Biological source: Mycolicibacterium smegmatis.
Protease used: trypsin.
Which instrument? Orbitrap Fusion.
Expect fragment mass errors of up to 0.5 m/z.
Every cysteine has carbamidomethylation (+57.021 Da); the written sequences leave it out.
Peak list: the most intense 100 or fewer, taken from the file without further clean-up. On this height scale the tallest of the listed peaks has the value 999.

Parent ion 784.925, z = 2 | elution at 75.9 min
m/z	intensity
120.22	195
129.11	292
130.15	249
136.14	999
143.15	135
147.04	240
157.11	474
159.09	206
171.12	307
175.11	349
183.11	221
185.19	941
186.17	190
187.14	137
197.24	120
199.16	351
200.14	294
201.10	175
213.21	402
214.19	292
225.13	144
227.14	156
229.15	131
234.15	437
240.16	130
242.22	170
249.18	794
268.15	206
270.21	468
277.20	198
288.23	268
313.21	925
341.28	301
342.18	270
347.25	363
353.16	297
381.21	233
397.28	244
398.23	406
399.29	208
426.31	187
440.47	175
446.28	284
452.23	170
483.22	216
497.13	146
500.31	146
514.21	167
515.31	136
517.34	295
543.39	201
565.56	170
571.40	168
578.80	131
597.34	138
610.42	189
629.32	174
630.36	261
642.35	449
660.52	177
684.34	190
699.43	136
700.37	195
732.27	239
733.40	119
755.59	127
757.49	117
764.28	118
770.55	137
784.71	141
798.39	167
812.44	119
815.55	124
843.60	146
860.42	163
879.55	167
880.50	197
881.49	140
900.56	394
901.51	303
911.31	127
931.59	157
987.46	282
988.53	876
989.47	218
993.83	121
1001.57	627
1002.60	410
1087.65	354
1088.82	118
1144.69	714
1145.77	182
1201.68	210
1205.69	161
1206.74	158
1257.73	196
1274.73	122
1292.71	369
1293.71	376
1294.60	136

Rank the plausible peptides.
YLSGFTGSNAALLVR (confident)

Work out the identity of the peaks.
120.22: imm(F) | 157.11: y(1)-H2O+ | 175.11: y(1)+ | 249.18: a(2)+ | 277.20: b(2)+ | 500.31: y(4)+ | 571.40: y(5)+ | 642.35: y(6)+ | 843.60: y(8)+ | 900.56: y(9)+ | 1001.57: y(10)+ | 1002.60: y(10)+ 13C | 1205.69: y(12)+ | 1292.71: y(13)+ | 1293.71: y(13)+ 13C

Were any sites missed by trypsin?
None.

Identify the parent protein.
Cytoplasmic peptidase PepQ (pepQ, I7FL25), residues 32 to 46.

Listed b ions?
b2.